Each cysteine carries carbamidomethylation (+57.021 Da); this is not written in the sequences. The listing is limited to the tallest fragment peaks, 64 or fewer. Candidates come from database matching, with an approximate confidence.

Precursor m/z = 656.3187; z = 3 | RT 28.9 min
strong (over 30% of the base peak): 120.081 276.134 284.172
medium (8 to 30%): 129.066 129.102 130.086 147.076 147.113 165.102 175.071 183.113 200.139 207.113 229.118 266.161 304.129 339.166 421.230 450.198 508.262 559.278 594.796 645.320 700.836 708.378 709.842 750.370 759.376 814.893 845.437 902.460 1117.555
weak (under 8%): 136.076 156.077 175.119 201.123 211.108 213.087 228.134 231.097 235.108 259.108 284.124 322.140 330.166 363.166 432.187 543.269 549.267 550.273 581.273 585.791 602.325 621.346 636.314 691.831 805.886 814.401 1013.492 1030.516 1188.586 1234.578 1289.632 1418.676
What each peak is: imm. F = 120.081, internal-FQ = 276.134, y2+ = 284.172, b3-H2O+ = 304.129, y13++ = 709.842, y14++ = 759.376, y8+ = 902.460, y12++ = 645.320, y15-NH3++ = 814.893, y6+ = 708.378, y1-H2O+ = 129.102, y4+ = 508.262, y13-H2O++ = 700.836, y2-H2O+ = 266.161, y10++ = 559.278, a2+ = 147.076, internal-SF-CO = 207.113, y11++ = 594.796, b2+ = 175.071, internal-QV-CO = 200.139, b4+ = 450.198, y10+ = 1117.555, y7+ = 845.437, y1+ = 147.113, y3+ = 421.230, internal-SI-H2O = 183.113, internal-VE = 229.118, y14-H2O++ = 750.370, y1-NH3+ = 130.086, y5+ = 621.346, y11+ = 1188.586, y12+ = 1289.632, internal-QV = 228.134, internal-SI = 201.123, y10-H2O++ = 550.273, y12-H2O++ = 636.314, b3+ = 322.140, internal-SF = 235.108, y11-H2O++ = 585.791, internal-SFQ = 363.166, internal-ET-H2O = 213.087, y15-H2O++ = 814.401, y9+ = 1030.516, y13+ = 1418.676, internal-VET = 330.166, y9-NH3+ = 1013.492, b4-H2O+ = 432.187, b5+ = 549.267, internal-ET = 231.097, internal-VE-H2O = 211.108
Best candidate: SSFQVETASQGHSISHHK (confidence 0.99)
Modifications: none; Chemical formula: C83H127N27O29; Protein match: 5'-3' exoribonuclease 1 (XRN1, Q8IZH2); Residues: 1664-1681; Protein's organism: Homo sapiens; Residues whose order the peaks leave open: none

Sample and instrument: Sampled organism(s): Homo sapiens. Conditions of this sample: clinical group: histologically normal; time: fetal; material: liver; extract: basic reversed-phase peptide fractionation; method: basic reversed-phase fractionation, LTQ Orbitrap Elite; fraction: 31. The technique used to fragment the peptides was HCD.